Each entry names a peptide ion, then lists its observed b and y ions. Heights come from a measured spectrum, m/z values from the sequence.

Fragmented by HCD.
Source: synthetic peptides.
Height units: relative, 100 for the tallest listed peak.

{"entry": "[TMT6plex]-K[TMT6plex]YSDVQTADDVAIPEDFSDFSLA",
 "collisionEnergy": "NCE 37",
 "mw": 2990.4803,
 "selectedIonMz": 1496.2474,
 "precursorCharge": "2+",
 "mz_array": [587.428, 750.491, 837.523, 840.946, 876.464, 933.006, 952.550, 1051.619, 1127.489, 1179.677, 1280.725, 1351.762, 1466.789, 1581.816, 1680.885, 1751.922, 1865.006],
 "intensity_array": [34, 11, 9, 100, 89, 9, 80, 23, 11, 31, 9, 6, 14, 31, 9, 14, 6],
 "ion": ["b1", "b2", "b3", "b11²⁺", "b12²⁺", "b13²⁺", "b4", "b5", "y10", "b6", "b7", "b8", "b9", "b10", "b11", "b12", "b13"]}

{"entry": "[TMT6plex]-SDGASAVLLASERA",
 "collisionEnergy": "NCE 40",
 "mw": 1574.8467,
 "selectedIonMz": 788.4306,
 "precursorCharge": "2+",
 "mz_array": [246.156, 317.202, 375.199, 432.229, 462.231, 489.251, 533.268, 560.288, 646.352, 647.320, 718.357, 743.907, 759.436, 817.425, 858.504, 929.541, 930.509, 1016.573, 1043.593, 1114.631, 1144.632, 1259.659, 1330.705],
 "intensity_array": [41, 20, 9, 63, 14, 15, 8, 16, 10, 38, 90, 12, 14, 100, 9, 14, 61, 18, 13, 6, 57, 7, 7],
 "ion": ["y2", "b1", "y3", "b2", "y4", "b3", "y5", "b4", "y6", "b5", "b6", "b13²⁺", "y7", "b7", "y8", "y9", "b8", "y10", "b9", "b10", "y12", "y13", "b12"]}

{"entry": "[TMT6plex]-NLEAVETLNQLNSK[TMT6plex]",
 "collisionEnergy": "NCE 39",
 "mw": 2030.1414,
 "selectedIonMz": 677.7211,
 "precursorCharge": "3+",
 "mz_array": [344.213, 376.276, 457.297, 463.308, 577.351, 586.340, 657.377, 690.435, 756.445, 818.493, 885.488, 932.536, 986.536, 1045.620, 1099.620, 1213.663],
 "intensity_array": [10, 32, 13, 52, 100, 42, 98, 42, 61, 8, 42, 10, 23, 1, 3, 4],
 "ion": ["b1", "y1", "b2", "y2", "y3", "b3", "b4", "y4", "b5", "y5", "b6", "y6", "b7", "y7", "b8", "b9"]}

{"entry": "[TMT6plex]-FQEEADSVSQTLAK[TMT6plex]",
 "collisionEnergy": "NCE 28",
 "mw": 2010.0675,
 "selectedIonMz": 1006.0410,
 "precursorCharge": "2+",
 "mz_array": [376.276, 377.239, 447.313, 505.297, 560.397, 634.340, 661.445, 763.382, 789.503, 834.419, 876.535, 949.446, 975.604, 1036.479, 1062.636, 1135.547, 1177.663, 1222.579, 1248.700, 1350.637, 1377.742, 1451.685, 1506.785, 1564.769, 1634.844, 1635.806],
 "intensity_array": [59, 29, 42, 21, 20, 28, 20, 37, 9, 17, 51, 100, 13, 15, 84, 30, 17, 9, 25, 11, 16, 11, 12, 6, 10, 15],
 "ion": ["y1", "b1", "y2", "b2", "y3", "b3", "y4", "b4", "y5", "b5", "y6", "b6", "y7", "b7", "y8", "b8", "y9", "b9", "y10", "b10", "y11", "b11", "y12", "b12", "y13", "b13"]}

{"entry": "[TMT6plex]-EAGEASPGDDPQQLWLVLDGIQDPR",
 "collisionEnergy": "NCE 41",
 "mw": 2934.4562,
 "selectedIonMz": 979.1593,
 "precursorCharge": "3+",
 "mz_array": [175.119, 272.172, 359.213, 430.250, 487.271, 515.257, 616.314, 685.363, 687.351, 774.383, 800.390, 913.474, 928.457, 1012.542, 1043.484, 1125.626, 1158.511, 1311.706, 1383.623],
 "intensity_array": [15, 100, 6, 4, 4, 1, 16, 11, 17, 33, 4, 4, 2, 4, 9, 3, 22, 2, 1],
 "ion": ["y1", "y2", "b1", "b2", "b3", "y4", "b4", "y6", "b5", "b6", "y7", "y8", "b8", "y9", "b9", "y10", "b10", "y11", "b12"]}

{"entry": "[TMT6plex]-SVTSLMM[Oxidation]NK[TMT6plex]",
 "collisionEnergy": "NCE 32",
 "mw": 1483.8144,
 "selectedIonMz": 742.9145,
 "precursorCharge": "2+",
 "mz_array": [317.202, 376.276, 416.271, 490.319, 517.318, 604.350, 637.354, 717.434, 768.395, 848.475, 881.479, 968.511, 995.510, 1069.558, 1109.553],
 "intensity_array": [96, 78, 100, 39, 57, 65, 17, 78, 26, 65, 17, 22, 13, 30, 13],
 "ion": ["b1", "y1", "b2", "y2", "b3", "b4", "y3", "b5", "y4", "b6", "y5", "y6", "b7", "y7", "b8"]}

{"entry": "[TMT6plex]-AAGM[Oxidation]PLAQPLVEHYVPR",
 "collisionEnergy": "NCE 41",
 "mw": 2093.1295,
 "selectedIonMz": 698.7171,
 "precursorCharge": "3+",
 "mz_array": [175.119, 272.172, 301.207, 336.185, 371.240, 372.244, 429.266, 450.240, 506.782, 534.303, 555.309, 576.301, 671.362, 673.354, 786.438, 800.405, 857.475, 899.473, 985.534, 1012.557, 1109.610, 1237.669, 1308.706],
 "intensity_array": [8, 15, 6, 4, 6, 7, 53, 1, 1, 11, 2, 100, 20, 2, 5, 10, 5, 10, 2, 5, 27, 2, 4],
 "ion": ["y1", "y2", "b1", "y5²⁺", "y3", "b2", "b3", "y7²⁺", "y8²⁺", "y4", "y9²⁺", "b4", "y5", "b5", "b6", "y6", "b7", "y7", "b8", "y8", "y9", "y10", "y11"]}

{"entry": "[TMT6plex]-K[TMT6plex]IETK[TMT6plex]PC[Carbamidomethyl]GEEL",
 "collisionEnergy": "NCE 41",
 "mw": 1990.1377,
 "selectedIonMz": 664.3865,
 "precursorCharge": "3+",
 "mz_array": [132.102, 261.145, 294.218, 350.760, 415.281, 465.805, 587.428, 607.239, 644.434, 700.512, 704.292, 829.555, 866.008, 930.602, 1061.550, 1162.598, 1291.640, 1404.724],
 "intensity_array": [43, 3, 81, 26, 100, 26, 79, 4, 47, 24, 49, 40, 8, 23, 12, 11, 8, 5],
 "ion": ["y1", "y2", "b1²⁺", "b2²⁺", "b3²⁺", "b4²⁺", "b1", "y5", "b5²⁺", "b2", "y6", "b3", "b9²⁺", "b4", "y7", "y8", "y9", "y10"]}

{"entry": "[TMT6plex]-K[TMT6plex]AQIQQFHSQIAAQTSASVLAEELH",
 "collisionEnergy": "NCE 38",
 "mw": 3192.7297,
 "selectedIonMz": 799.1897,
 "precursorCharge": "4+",
 "mz_array": [156.077, 269.161, 294.218, 393.766, 398.203, 450.308, 480.622, 509.633, 514.337, 527.246, 552.319, 578.366, 587.428, 590.014, 598.283, 613.693, 637.372, 651.900, 680.058, 711.367, 713.741, 720.430, 763.946, 786.524, 810.436, 827.975, 828.464, 884.517, 897.468, 920.036, 955.554, 968.505, 1027.666, 1155.725, 1156.584, 1302.793],
 "intensity_array": [100, 17, 3, 5, 8, 7, 14, 33, 17, 6, 47, 40, 5, 22, 10, 25, 12, 43, 6, 9, 2, 15, 12, 3, 4, 17, 10, 9, 5, 6, 5, 3, 3, 3, 3, 4],
 "ion": ["y1", "y2", "b1²⁺", "b3²⁺", "y3", "b4²⁺", "b8³⁺", "b9³⁺", "b5²⁺", "y4", "b10³⁺", "b6²⁺", "b1", "b11³⁺", "y5", "b12³⁺", "b13³⁺", "b7²⁺", "b14³⁺", "y6", "b15³⁺", "b8²⁺", "b9²⁺", "b3", "y7", "b10²⁺", "b19³⁺", "b11²⁺", "y8", "b12²⁺", "b13²⁺", "y9", "b5", "b6", "y11", "b7"]}

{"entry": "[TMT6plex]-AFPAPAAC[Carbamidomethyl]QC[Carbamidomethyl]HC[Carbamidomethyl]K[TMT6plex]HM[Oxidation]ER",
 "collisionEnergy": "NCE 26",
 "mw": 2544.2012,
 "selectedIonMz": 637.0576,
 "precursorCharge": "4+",
 "mz_array": [175.119, 301.207, 304.162, 448.276, 451.197, 473.261, 545.328, 553.276, 564.246, 587.925, 588.256, 611.604, 616.366, 621.805, 643.955, 653.325, 701.821, 765.850, 784.456, 845.865, 881.384, 916.902, 965.429, 1000.947, 1015.523, 1121.531, 1143.582],
 "intensity_array": [12, 14, 3, 100, 1, 1, 7, 4, 3, 3, 6, 2, 88, 8, 16, 1, 5, 5, 7, 10, 12, 11, 16, 1, 2, 3, 1],
 "ion": ["y1", "b1", "y2", "b2", "y3", "y5²⁺", "b3", "y6²⁺", "y10³⁺", "y11³⁺", "y4", "y12³⁺", "b4", "y7²⁺", "y13³⁺", "b13³⁺", "y8²⁺", "y9²⁺", "b6", "y10²⁺", "y11²⁺", "y12²⁺", "y13²⁺", "y14²⁺", "b8", "b15²⁺", "b9"]}

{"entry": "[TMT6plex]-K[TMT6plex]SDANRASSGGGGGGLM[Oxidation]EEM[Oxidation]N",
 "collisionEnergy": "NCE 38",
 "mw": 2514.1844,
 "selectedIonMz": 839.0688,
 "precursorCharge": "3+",
 "mz_array": [133.061, 280.096, 294.218, 337.734, 395.247, 409.139, 430.766, 487.787, 538.181, 565.838, 601.356, 644.872, 685.217, 688.388, 716.899, 745.410, 773.921, 789.487, 802.431, 830.942, 859.453, 915.995, 974.567, 989.512, 1054.034, 1118.555],
 "intensity_array": [23, 63, 2, 1, 34, 5, 1, 2, 1, 9, 4, 4, 1, 4, 5, 8, 10, 33, 14, 21, 100, 83, 2, 19, 11, 9],
 "ion": ["y1", "y2", "b1²⁺", "b2²⁺", "b3²⁺", "y3", "b4²⁺", "b5²⁺", "y4", "b6²⁺", "b7²⁺", "b8²⁺", "y5", "b9²⁺", "b10²⁺", "b11²⁺", "b12²⁺", "b3", "b13²⁺", "b14²⁺", "b15²⁺", "b16²⁺", "b5", "b17²⁺", "b18²⁺", "b19²⁺"]}

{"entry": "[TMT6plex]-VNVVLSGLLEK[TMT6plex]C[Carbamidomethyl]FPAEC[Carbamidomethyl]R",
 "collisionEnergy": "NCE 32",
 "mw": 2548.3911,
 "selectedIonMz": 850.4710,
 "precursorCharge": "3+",
 "mz_array": [175.119, 329.239, 335.150, 443.282, 542.350, 632.282, 641.418, 648.823, 713.344, 754.502, 769.886, 779.350, 806.016, 826.429, 841.534, 854.939, 886.031, 898.455, 939.381, 954.997, 959.565, 1004.531, 1011.640, 1043.610, 1054.066, 1108.132, 1111.087, 1188.147, 1253.767, 1296.639],
 "intensity_array": [25, 65, 100, 30, 41, 43, 43, 47, 14, 23, 18, 15, 29, 8, 16, 16, 38, 14, 17, 24, 40, 29, 15, 7, 14, 48, 44, 11, 5, 6],
 "ion": ["y1", "b1", "y2", "b2", "b3", "y5", "b4", "y8²⁺", "y9²⁺", "b5", "y10²⁺", "y6", "b11²⁺", "y11²⁺", "b6", "y12²⁺", "b12²⁺", "y13²⁺", "y7", "y14²⁺", "b13²⁺", "y15²⁺", "b8", "b15²⁺", "y16²⁺", "b16²⁺", "y17²⁺", "b17²⁺", "b10", "y8"]}

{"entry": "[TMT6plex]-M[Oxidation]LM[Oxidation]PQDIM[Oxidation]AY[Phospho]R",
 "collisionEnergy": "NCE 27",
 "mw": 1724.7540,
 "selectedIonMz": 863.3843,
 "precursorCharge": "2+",
 "mz_array": [175.119, 377.206, 418.149, 489.186, 490.290, 636.221, 637.325, 749.305, 977.463, 1089.443, 1236.479, 1349.563],
 "intensity_array": [34, 37, 5, 9, 31, 10, 76, 100, 50, 64, 15, 11],
 "ion": ["y1", "b1", "y2", "y3", "b2", "y4", "b3", "y5", "b6", "y8", "y9", "y10"]}